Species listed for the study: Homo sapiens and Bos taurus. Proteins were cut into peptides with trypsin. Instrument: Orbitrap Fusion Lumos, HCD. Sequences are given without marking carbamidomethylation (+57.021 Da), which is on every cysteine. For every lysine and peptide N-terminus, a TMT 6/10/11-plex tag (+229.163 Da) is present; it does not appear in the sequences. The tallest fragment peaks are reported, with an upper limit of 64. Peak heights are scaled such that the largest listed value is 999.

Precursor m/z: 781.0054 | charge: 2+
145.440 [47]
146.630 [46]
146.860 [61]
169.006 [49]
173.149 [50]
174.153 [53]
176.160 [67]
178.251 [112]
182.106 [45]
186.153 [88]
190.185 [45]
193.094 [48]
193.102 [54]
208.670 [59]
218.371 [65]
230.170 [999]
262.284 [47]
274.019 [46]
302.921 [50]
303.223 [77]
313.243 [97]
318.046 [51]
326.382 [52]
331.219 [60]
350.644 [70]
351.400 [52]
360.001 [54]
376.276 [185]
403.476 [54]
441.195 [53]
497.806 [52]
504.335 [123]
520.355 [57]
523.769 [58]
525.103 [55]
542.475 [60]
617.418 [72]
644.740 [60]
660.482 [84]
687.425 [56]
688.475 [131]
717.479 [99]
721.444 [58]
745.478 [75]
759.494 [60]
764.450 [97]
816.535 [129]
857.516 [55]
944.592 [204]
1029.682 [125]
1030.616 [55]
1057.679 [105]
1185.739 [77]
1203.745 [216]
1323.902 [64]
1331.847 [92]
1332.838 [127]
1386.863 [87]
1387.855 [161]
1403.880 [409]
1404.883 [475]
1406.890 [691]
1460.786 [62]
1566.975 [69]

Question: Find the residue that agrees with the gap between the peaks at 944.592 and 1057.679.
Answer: Between the peaks lies a gap of 113.087, matching leucine or isoleucine (L/I), for which the residue mass is 113.084.

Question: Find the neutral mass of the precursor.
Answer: 1559.996 Da. Working: subtract the proton mass 1.00728 from the m/z, then multiply by 2.

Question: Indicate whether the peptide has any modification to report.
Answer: No modification to report.

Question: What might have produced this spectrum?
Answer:
#1 TKQQLQK [near certain]

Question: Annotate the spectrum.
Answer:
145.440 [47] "n/a"
146.630 [46] "n/a"
146.860 [61] "n/a"
169.006 [49] "n/a"
173.149 [50] "n/a"
174.153 [53] "n/a"
176.160 [67] "n/a"
178.251 [112] "n/a"
182.106 [45] "n/a"
186.153 [88] "n/a"
190.185 [45] "n/a"
193.094 [48] "n/a"
193.102 [54] "n/a"
208.670 [59] "n/a"
218.371 [65] "n/a"
230.170 [999] "tag ion"
262.284 [47] "n/a"
274.019 [46] "n/a"
302.921 [50] "n/a"
303.223 [77] "a1"
313.243 [97] "n/a"
318.046 [51] "n/a"
326.382 [52] "n/a"
331.219 [60] "b1"
350.644 [70] "n/a"
351.400 [52] "n/a"
360.001 [54] "n/a"
376.276 [185] "y1"
403.476 [54] "n/a"
441.195 [53] "n/a"
497.806 [52] "n/a"
504.335 [123] "y2"
520.355 [57] "n/a"
523.769 [58] "n/a"
525.103 [55] "n/a"
542.475 [60] "n/a"
617.418 [72] "y3"
644.740 [60] "n/a"
660.482 [84] "a2"
687.425 [56] "n/a"
688.475 [131] "b2"
717.479 [99] "n/a"
721.444 [58] "n/a"
745.478 [75] "y4"
759.494 [60] "n/a"
764.450 [97] "n/a"
816.535 [129] "b3"
857.516 [55] "n/a"
944.592 [204] "b4"
1029.682 [125] "a5"
1030.616 [55] "n/a"
1057.679 [105] "b5"
1185.739 [77] "b6"
1203.745 [216] "n/a"
1323.902 [64] "n/a"
1331.847 [92] "n/a"
1332.838 [127] "n/a"
1386.863 [87] "n/a"
1387.855 [161] "n/a"
1403.880 [409] "n/a"
1404.883 [475] "n/a"
1406.890 [691] "n/a"
1460.786 [62] "n/a"
1566.975 [69] "n/a"

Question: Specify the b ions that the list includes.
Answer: b1, b2, b3, b4, b5 and b6.

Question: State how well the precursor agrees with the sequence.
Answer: A theoretical m/z of 781.0057 puts the error at -0.3 ppm.

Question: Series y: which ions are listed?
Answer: y1, y2, y3 and y4.

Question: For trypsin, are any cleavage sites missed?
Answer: Missed sites: 1, after K2.